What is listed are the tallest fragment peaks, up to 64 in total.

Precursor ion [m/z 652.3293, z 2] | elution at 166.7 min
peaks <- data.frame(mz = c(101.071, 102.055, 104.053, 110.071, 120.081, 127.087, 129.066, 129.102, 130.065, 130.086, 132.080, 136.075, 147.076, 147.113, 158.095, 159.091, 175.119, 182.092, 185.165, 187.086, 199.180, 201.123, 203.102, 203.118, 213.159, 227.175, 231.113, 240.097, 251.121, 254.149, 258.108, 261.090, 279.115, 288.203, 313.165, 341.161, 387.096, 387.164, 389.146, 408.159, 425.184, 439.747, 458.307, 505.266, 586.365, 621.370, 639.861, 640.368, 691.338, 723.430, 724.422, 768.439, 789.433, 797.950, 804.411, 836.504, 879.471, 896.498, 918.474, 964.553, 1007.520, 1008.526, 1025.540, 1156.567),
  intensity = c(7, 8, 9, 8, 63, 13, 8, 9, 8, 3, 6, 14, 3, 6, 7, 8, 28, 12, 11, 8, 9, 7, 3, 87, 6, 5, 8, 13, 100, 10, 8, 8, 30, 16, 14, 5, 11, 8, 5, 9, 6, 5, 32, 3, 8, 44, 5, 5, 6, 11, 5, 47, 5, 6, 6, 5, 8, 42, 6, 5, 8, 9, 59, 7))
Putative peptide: FMEQFYGIIR
How sure: 0.99
Lower-ranked matches: none in contention
Modified residues: none
Calculated monoisotopic mass: 1302.6431 Da
Mass error: +0.7 ppm
Intensity explained: 61%
Bonds covered: 7 of 9
Precursor neutral mass: 1302.644 Da
Order taken from the database: F1-M2, G7-I8
Fragment ions: immonium Q at 101.071 | immonium E at 102.055 | immonium M at 104.053 | immonium F at 120.081 | immonium Y at 136.075 | y1 at 175.119 | int. II-28 at 199.180 | int. II at 227.175 | int. EQ-18 at 240.097 | a2 at 251.121 | int. EQ at 258.108 | int. ME at 261.090 | b2 at 279.115 | y2 at 288.203 | int. MEQ at 389.146 | b3 at 408.159 | y4 at 458.307 | y5 at 621.370 | y6 at 768.439 | y7-17 at 879.471 | y7 at 896.498 | y8-18 at 1007.520 | y8-18 isotope at 1008.526 | y8 at 1025.540

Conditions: The sample was obtained from Homo sapiens. Recorded for this sample: strain: LoVo. Fragmentation type: HCD.